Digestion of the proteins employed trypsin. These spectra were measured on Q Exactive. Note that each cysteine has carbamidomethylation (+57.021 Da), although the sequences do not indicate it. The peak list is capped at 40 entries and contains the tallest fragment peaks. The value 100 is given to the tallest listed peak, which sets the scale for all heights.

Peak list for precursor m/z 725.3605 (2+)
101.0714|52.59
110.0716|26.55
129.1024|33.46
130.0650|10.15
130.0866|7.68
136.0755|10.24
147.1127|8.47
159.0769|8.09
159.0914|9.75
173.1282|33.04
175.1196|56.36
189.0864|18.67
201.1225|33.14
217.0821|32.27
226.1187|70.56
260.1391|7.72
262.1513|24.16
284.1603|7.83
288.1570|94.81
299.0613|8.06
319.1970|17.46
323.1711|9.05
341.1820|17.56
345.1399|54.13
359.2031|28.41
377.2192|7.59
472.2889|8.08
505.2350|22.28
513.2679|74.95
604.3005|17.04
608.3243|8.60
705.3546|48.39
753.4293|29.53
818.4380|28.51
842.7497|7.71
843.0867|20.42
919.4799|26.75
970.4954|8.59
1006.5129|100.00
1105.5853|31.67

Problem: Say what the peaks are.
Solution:
175.1196,y1
505.2350,y4
604.3005,y5
705.3546,y6
818.4380,y7
919.4799,y8
1006.5129,y9
1105.5853,y10
217.0821,b2
345.1399,b3
608.3243,y11-H2O^2
189.0864,a2
288.1570,int(VST)
101.0714,imm(Q)

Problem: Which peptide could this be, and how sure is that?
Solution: SEQVSTLTVTDNR
Conf.: 98%